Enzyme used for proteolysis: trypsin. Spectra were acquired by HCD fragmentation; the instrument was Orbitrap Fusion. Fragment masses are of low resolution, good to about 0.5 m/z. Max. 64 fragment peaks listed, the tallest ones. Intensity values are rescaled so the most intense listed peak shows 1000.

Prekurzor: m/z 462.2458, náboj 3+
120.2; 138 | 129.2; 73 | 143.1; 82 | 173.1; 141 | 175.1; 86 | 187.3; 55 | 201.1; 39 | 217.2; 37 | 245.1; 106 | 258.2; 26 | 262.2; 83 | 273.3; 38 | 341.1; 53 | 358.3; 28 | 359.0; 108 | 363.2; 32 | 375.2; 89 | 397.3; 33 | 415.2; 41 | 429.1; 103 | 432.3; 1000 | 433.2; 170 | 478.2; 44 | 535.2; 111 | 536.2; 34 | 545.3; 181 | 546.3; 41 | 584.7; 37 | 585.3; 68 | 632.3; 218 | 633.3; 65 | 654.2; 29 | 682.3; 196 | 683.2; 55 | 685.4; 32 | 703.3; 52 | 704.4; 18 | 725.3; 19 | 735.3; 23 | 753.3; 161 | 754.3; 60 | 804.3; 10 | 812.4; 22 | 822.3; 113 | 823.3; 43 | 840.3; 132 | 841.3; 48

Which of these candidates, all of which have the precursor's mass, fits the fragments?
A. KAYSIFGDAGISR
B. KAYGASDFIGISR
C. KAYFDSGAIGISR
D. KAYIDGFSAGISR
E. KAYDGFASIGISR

KAYDGFASIGISR, choice E.

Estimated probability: 0.99
Assignments:
* 175.1 = y1
* 245.1 = y2-NH3
* 262.2 = y2
* 273.3 = y5++
* 363.2 = b3
* 375.2 = y3
* 415.2 = y4-NH3
* 432.3 = y4
* 433.2 = y4 isotope
* 478.2 = b4
* 535.2 = b5
* 536.2 = b5 isotope
* 545.3 = y5
* 546.3 = y5 isotope
* 632.3 = y6
* 633.3 = y6 isotope
* 682.3 = b6
* 683.2 = b6 isotope
* 685.4 = y7-H2O
* 703.3 = y7
* 704.4 = y7 isotope
* 735.3 = b7-H2O
* 753.3 = b7
* 754.3 = b7 isotope
* 822.3 = b8-H2O
* 823.3 = b8-H2O isotope
* 840.3 = b8
* 841.3 = b8 isotope